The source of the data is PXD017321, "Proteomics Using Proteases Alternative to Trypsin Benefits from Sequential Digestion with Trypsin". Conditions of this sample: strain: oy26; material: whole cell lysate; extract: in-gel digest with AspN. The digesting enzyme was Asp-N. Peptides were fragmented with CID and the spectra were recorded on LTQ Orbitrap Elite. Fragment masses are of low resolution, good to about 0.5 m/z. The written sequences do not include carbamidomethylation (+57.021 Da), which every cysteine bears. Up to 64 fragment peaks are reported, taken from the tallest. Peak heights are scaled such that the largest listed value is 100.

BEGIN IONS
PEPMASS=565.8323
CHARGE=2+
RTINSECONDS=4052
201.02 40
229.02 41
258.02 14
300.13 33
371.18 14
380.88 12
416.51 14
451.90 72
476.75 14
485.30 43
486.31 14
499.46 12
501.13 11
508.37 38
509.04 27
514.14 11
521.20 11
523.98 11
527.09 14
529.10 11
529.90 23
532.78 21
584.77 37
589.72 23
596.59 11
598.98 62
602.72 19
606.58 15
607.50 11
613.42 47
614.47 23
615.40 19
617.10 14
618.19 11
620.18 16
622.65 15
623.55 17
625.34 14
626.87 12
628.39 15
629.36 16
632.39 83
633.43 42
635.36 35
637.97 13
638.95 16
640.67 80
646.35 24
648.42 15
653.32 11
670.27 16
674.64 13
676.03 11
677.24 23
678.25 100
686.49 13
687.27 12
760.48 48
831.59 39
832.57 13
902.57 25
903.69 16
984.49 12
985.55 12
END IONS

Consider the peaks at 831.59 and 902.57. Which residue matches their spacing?
Measured gap 70.98 versus residue mass 71.04: a match to alanine (A).

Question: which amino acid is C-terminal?
K, lysine.

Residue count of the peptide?
Its length is 10 residues.

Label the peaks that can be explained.
485.30 y4; 632.39 y5 +F; 760.48 y6 +K; 380.88 y6++; 831.59 y7 +A; 416.51 y7++; 902.57 y8 +A; 451.90 y8++; 508.37 y9++ +L; 229.02 b2 +DL; 300.13 b3 +A; 371.18 b4 +A; 646.35 b6 +KF; 984.49 b9 +PLQ; 628.39 b6-H2O; 629.36 b6-NH3; 201.02 a2; 486.31 y4 M+1; 633.43 y5 M+1; 832.57 y7 M+1; 903.69 y8 M+1

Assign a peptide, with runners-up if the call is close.
- DLAAKFPLQK 99%